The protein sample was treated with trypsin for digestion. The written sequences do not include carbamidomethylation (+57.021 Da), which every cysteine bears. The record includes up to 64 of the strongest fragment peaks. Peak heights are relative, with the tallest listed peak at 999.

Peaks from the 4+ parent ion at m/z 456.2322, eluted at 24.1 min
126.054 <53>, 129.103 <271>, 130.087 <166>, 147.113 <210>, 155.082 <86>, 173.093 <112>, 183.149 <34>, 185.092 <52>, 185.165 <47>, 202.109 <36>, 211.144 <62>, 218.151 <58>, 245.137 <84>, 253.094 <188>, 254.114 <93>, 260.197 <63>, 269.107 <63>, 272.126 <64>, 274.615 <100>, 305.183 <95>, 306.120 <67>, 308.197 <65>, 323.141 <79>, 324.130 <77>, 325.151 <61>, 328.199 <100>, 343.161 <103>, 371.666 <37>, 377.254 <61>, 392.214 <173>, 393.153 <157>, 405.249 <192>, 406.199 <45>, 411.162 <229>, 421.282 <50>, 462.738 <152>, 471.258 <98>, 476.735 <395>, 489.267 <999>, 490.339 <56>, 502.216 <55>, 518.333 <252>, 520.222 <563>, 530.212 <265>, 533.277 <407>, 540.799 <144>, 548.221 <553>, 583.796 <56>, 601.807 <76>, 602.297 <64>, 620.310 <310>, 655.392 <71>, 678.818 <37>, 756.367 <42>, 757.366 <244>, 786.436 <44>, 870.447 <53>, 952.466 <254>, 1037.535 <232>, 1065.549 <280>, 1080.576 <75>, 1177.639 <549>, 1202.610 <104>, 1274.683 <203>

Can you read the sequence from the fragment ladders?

The precursor sits at m/z 456.2322 with charge 4+, so the neutral mass is 1820.900 Da.

The y series is read from the C-terminus and starts from water plus a proton (19.018):
y1 147.113: +128.095 = K
y2 218.151: +71.038 = A
y3 305.183: +87.032 = S
y4 392.214: +87.031 = S
y5 489.267: +97.053 = P
y6 620.310: +131.043 = M
y7 757.366: +137.056 = H
y8 870.447: +113.081 = L/I
y10 1080.576: +210.129 = a gap that fits L/I + P (order open)
y11 1177.639: +97.063 = P
y12 1274.683: +97.044 = P
End of the y ladder to MH+: 547.22 = a gap, not read here

b ladder (N-terminus first), start = proton (1.007):
b2 253.094: +252.087 = a gap that fits D + H (order open)
b3 324.130: +71.036 = A
b4 411.162: +87.032 = S
b5 548.221: +137.059 = H
b(n) 952.466: +404.245 = a gap, not read here
b(n) 1065.549: +113.083 = L/I
b(n) 1202.610: +137.061 = H

Partial sequence: (252.087 Da)ASHPP(210.129 Da)LHMPSSAK. L is written for L/I.

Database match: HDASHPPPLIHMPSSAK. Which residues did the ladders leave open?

252.087 = HD (calculated 252.086)
210.129 = PL (calculated 210.137)
Its calculated mass is 1820.899 Da, and the precursor gives 1820.900.

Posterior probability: 99%
Fragment assignments: 129.103 y1-H2O, 130.087 y1-NH3, 147.113 y1, 183.149 internal PL-CO, 185.092 internal PS, 211.144 internal PL, 218.151 y2, 245.137 y5++, 253.094 b2, 254.114 internal PSS-H2O, 269.107 internal HM, 272.126 internal PSS, 274.615 b5++, 305.183 y3, 306.120 b3-H2O, 308.197 internal PPL, 323.141 b6++, 324.130 b3, 343.161 internal PSSA, 371.666 b7++, 392.214 y4, 393.153 b4-H2O, 405.249 internal PPPL, 411.162 b4, 421.282 internal PPLI, 471.258 y13+++, 476.735 b9++, 489.267 y5, 518.333 internal PPPLI, 520.222 a5, 530.212 b5-H2O, 533.277 b10++, 540.799 y10++, 548.221 b5, 601.807 b11++, 602.297 y6-H2O, 620.310 y6, 655.392 internal PPPLIH, 757.366 y7, 870.447 y8, 952.466 b9, 1065.549 b10, 1080.576 y10, 1177.639 y11, 1202.610 b11, 1274.683 y12